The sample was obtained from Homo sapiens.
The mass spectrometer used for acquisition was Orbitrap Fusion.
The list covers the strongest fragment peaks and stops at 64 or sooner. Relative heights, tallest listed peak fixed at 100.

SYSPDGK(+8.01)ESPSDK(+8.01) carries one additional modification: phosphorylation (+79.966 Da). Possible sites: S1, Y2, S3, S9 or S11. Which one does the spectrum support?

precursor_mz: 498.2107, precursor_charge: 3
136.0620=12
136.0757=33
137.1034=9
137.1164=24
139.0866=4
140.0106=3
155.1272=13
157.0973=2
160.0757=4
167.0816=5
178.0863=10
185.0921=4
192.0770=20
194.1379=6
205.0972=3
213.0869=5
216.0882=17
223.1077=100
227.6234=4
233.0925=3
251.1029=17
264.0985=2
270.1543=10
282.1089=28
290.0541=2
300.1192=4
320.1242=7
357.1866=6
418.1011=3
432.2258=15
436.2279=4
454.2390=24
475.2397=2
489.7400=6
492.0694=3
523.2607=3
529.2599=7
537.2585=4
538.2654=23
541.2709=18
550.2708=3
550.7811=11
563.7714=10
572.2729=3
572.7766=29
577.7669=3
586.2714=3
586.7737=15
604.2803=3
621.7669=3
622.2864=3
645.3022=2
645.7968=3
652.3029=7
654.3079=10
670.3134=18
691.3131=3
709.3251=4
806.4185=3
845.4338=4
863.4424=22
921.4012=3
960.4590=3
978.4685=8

The modification sits at S3, so the peptide is SYS(+79.97)PDGK(+8.01)ESPSDK(+8.01). Take b(2) at 251.1029 and y(11)^2+ at 621.7669: this evidence fits S3 and not Y2. b(2) at 251.1029 and y(11)^2+ at 621.7669 will fit S3 but will not fit S1. Checked against y(10)^2+ at 538.2654, y(6) at 670.3134 and y(8) at 863.4424: S3 fits, no fit for S9.

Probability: 99%
Peak labels: 155.1272 (y(1) +K(+8.01)) | 270.1543 (y(2) +D) | 357.1866 (y(3) +S) | 454.2390 (y(4) +P) | 227.6234 (y(4)^2+) | 541.2709 (y(5) +S) | 670.3134 (y(6) +E) | 806.4185 (y(7) +K(+8.01)) | 863.4424 (y(8) +G) | 432.2258 (y(8)^2+) | 978.4685 (y(9) +D) | 489.7400 (y(9)^2+) | 538.2654 (y(10)^2+ +P) | 621.7669 (y(11)^2+ +S(+79.97)) | 251.1029 (b(2) +SY) | 418.1011 (b(3) +S(+79.97)) | 137.1164 (y(1)-H2O) | 436.2279 (y(4)-H2O) | 523.2607 (y(5)-H2O) | 652.3029 (y(6)-H2O) | 845.4338 (y(8)-H2O) | 960.4590 (y(9)-H2O) | 529.2599 (y(10)-H2O^2+) | 572.7766 (y(11)-H3PO4^2+) | 654.3079 (y(12)-H3PO4^2+) | 233.0925 (b(2)-H2O) | 320.1242 (b(3)-H3PO4) | 223.1077 (a(2)) | 157.0973 (internal-SP-CO) | 167.0816 (internal-SP-H2O) | 185.0921 (internal-SP) | 194.1379 (internal-GK(+8.01)) | 213.0869 (internal-PD) | 282.1089 (internal-PSD-H2O) | 300.1192 (internal-PSD) | 622.2864 (internal-PDGK(+8.01)ES) | 136.0757 (Imm-Y)